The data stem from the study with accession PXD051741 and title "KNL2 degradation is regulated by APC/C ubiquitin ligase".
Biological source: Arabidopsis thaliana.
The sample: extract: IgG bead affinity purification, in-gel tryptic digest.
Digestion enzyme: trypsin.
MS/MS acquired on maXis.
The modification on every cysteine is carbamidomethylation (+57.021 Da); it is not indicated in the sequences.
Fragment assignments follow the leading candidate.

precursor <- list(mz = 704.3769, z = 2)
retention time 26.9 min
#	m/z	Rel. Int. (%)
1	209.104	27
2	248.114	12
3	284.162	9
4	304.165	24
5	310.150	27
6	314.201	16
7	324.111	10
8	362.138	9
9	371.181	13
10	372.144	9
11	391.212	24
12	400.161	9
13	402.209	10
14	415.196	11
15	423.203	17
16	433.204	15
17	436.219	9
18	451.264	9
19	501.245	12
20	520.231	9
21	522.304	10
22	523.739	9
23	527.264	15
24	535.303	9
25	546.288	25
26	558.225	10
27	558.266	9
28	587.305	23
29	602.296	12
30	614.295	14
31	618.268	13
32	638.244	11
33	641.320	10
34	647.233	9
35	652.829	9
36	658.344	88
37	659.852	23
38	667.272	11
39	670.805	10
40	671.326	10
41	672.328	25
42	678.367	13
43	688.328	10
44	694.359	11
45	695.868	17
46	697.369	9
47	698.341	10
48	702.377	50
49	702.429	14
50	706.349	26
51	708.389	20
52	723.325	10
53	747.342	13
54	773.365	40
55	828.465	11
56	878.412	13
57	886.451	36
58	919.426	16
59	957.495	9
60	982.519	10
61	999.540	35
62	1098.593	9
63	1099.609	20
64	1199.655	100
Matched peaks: 1199.655 y10, 658.344 y5, 773.365 y6, 886.451 y7, 999.540 y8, 310.150 b3, 209.104 b2, 391.212 b4-H2O, 587.305 y4, 659.852 y11-H2O^2, 695.868 precursor-NH3^2, 982.519 y8-NH3, 641.320 y5-NH3, 522.304 b5, 451.264 int HTVL, 1098.593 y9
Candidate peptides:
#1 AHTVLLDAHFQR 99%
Modifications: none
Error: -1.9 ppm
Share of listed intensity explained: 43%
Cleavages seen: 7 of 11
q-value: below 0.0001
Precursor neutral mass: 1406.739 Da